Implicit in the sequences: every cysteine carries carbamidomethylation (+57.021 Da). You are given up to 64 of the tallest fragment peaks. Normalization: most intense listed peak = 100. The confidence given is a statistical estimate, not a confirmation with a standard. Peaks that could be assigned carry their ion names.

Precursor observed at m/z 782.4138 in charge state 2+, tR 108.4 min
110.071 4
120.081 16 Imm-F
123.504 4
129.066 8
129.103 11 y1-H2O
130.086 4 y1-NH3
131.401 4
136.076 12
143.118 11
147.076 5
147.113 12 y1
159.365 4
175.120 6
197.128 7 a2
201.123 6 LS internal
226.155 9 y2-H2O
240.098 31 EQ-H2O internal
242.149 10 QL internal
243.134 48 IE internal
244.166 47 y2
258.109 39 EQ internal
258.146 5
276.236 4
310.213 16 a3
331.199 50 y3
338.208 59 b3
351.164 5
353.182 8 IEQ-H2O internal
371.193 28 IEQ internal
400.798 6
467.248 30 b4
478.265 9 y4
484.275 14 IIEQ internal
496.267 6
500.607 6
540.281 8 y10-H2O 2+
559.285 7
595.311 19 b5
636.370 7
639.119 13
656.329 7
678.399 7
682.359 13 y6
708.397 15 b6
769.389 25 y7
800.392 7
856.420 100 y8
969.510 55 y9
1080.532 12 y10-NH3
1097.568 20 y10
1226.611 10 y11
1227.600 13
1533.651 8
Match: [Gln->pyro-Glu]-QIIEQLSSGFFSPK
Confidence: 99%
Competing matches: none
Elemental formula: C73H110N16O22 | Monoisotopic mass: 1562.7981 Da | Bonds covered: 10 of 13 | Stretches of unproven order: Q1-I3, G9-F10

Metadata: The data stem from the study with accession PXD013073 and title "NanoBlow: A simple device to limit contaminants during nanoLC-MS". Species: Mus musculus. Experimental condition: material: brain tryptic digest; dose: 100 ng peptide injected. The digest was prepared with trypsin. Instrument: Q Exactive (fragmentation by HCD).